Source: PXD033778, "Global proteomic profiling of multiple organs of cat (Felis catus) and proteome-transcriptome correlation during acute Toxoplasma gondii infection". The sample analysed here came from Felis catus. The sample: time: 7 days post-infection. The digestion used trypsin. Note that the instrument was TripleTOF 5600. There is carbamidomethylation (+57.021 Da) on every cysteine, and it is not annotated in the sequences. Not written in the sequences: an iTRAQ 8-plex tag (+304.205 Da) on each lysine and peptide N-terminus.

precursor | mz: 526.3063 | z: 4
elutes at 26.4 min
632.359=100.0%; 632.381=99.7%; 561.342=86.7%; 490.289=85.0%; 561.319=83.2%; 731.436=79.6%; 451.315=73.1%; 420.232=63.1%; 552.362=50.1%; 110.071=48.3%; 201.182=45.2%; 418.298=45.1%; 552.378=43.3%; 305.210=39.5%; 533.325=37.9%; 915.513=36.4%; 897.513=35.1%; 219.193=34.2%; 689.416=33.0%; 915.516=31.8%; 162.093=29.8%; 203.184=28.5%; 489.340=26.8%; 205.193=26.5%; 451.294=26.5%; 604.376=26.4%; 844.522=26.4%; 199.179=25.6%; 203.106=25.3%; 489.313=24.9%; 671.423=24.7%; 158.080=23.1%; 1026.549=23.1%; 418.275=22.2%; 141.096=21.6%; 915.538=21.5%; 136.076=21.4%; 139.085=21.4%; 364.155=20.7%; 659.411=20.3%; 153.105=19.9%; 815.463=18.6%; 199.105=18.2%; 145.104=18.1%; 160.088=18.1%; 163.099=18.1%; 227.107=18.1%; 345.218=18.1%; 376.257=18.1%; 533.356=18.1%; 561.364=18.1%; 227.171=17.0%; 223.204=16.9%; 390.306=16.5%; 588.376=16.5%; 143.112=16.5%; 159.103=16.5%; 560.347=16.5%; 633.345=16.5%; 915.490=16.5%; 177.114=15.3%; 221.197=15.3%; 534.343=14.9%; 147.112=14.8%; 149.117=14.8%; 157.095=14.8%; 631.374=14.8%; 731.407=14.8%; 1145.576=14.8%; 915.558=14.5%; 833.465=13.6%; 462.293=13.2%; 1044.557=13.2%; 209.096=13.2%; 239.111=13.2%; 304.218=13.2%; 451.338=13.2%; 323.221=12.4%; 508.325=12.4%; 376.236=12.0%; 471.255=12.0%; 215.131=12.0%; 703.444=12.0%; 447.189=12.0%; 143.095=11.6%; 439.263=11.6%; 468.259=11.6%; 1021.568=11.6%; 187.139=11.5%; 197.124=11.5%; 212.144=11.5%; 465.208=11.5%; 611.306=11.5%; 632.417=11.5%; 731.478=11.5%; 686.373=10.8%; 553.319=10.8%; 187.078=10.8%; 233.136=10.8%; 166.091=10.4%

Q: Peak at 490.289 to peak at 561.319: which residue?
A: Subtraction gives 71.030, which matches the residue mass of alanine (A) (71.037).

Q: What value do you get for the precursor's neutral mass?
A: The value is 2101.196 Da, the product of (m/z − 1.00728) and 4.

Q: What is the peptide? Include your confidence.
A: AGGAAVIITEPEHTK, probability 99%

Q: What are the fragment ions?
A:
H immonium	110.071
intact tag	305.210
y3^2+	345.218
b1	376.257
y8^3+	420.232
y1	451.315
a3	462.293
PEHT internal	465.208
b3	490.289
y2-H2O	534.343
y2	552.362
b4	561.319
b5	632.359
y3-H2O	671.423
y3	689.416
b6	731.436
b7	844.522
y5-H2O	897.513
y5	915.516
y6-H2O	1026.549
y6	1044.557

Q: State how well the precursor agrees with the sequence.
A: Theoretical m/z 526.3071; mass error -1.5 ppm.